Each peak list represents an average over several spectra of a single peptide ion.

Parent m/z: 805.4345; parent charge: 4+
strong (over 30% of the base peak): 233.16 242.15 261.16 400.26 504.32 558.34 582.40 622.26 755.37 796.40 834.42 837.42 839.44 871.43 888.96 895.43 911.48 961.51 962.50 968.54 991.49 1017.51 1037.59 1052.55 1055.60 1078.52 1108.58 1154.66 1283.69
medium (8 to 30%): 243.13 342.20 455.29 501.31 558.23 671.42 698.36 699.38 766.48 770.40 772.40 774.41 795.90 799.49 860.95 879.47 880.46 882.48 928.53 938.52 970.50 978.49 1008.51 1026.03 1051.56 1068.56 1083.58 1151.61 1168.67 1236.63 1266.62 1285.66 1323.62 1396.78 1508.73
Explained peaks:
837.42	y7
1052.55	y9 +SK
1151.61	y10 +V
1508.73	y13 +NNE
860.95	y15++ +LV
911.48	y16++ +T
1026.03	y18++ +QT
582.40	b5
766.48	b7 +PS
968.54	b9 +MA
1055.60	b10 +S
1168.67	b11 +I
699.38	b13++ +QT
795.90	y14-NH3++
879.47	y16-CH4SO++
1017.51	y18-NH3++
1037.59	b10-H2O
961.51	b18-NH3++
796.40	y14-NH3++ 13C
Putative IDs:
* KLNLIPSMASIQTTLVNNEVSKPLFDM(ox)AK - probable
Modified residues: oxidation on M27
Calculated monoisotopic mass: 3217.7091 Da
Protein: Protein YdgA (ydgA, P77804)
Residues the ladder does not order: K1-I5, P6-S7, M8-A9, Q12-T13, L15-V16, N17-E19, S21-K22, P23-K29

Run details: Sample: Escherichia coli. Fragmentation method: HCD.